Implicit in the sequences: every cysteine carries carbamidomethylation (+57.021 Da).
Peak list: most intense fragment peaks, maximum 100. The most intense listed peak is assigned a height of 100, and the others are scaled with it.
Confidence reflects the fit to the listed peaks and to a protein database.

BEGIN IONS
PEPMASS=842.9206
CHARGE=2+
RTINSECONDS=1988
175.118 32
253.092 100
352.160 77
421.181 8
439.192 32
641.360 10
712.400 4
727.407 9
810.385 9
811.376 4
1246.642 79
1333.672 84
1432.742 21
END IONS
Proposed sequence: DHVSPSATYPLQVDR
ID confidence: 90%
PTMs: none
Chemical formula: C73H113N21O25
Calculated mass: 1683.8216 Da
Mass error: +3.0 ppm
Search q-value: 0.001
Ions assigned: y1 = 175.118, b2 = 253.092, b3 = 352.160, b4-H2O = 421.181, b4 = 439.192, y6 = 727.407, y11 = 1246.642, y12 = 1333.672, y13 = 1432.742

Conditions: Sample conditions: organism: Homo sapiens; material: dental calculus (ancient). Proteins were cut into peptides with trypsin. Note that the instrument was Q Exactive HF.